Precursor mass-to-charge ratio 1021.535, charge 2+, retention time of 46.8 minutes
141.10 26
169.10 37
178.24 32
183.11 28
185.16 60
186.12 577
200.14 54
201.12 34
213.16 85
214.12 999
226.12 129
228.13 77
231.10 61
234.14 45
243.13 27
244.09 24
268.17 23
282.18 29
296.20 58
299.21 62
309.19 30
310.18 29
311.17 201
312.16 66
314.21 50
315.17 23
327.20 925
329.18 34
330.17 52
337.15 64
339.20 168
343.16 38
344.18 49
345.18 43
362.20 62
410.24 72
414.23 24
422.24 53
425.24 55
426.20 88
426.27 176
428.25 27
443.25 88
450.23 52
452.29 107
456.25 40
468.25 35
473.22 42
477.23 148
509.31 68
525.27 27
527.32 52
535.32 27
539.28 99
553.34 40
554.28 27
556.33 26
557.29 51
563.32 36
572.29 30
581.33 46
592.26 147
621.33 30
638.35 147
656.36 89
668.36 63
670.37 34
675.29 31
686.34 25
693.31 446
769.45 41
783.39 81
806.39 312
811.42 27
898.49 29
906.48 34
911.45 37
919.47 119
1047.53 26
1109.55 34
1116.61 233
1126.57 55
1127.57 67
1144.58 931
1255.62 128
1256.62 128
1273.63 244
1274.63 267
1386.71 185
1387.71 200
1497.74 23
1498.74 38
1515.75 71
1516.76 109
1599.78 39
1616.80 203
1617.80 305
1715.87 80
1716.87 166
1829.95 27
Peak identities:
234.14 → y2
362.20 → y3
477.23 → y4
592.26 → y5
693.31 → y6
806.39 → y7
919.47 → y8
1047.53 → y9
1144.58 → y10
1273.63 → y11
1386.71 → y12
1515.75 → y13
1616.80 → y14
1715.87 → y15
214.12 → b2
327.20 → b3
426.27 → b4
527.32 → b5
656.36 → b6
769.45 → b7
898.49 → b8
345.18 → y3-NH3
675.29 → y6-H2O
1126.57 → y10-H2O
1255.62 → y11-H2O
1497.74 → y13-H2O
1599.78 → y14-NH3
309.19 → b3-H2O
310.18 → b3-NH3
509.31 → b5-H2O
638.35 → b6-H2O
186.12 → a2
299.21 → a3
183.11 → internal VT-H2O
185.16 → internal VI-CO
201.12 → internal VT
213.16 → internal VI
226.12 → internal PQ
231.10 → internal TE
243.13 → internal EI
244.09 → internal DQ
296.20 → internal IVT-H2O
312.16 → internal VTE-H2O
314.21 → internal IVT
330.17 → internal VTE
339.20 → internal PQI
344.18 → internal TEI
443.25 → internal IVTE
452.29 → internal PQII
468.25 → internal IEPQ
473.22 → internal TEIE
553.34 → internal PQIIT
668.36 → internal PQIITD
1127.57 → y10-H2O 13C
1256.62 → y11-H2O 13C
1274.63 → y11 13C
1387.71 → y12 13C
1498.74 → y13-H2O 13C
1516.76 → y13 13C
1617.80 → y14 13C
Best candidate: NVIVTEIEPQIITDDQSK
Posterior probability: 0.99
Modifications: none
Elemental formula: C88H148N22O33
Calculated monoisotopic mass: 2041.0579 Da
Bond coverage: 15 of 17
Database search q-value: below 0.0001
From protein: Uncharacterized protein (PI172_1137, A0AAD1BK98)
Position in protein: 280-297
Observed mass: 2041.055 Da
Order taken from the database: N1-V2, S17-K18

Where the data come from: Sample: Prevotella intermedia ATCC 25611 = DSM 20706. Sample details: strain: ATCC 25611. Enzymatic digestion was performed using trypsin. Which instrument? Orbitrap Fusion Lumos.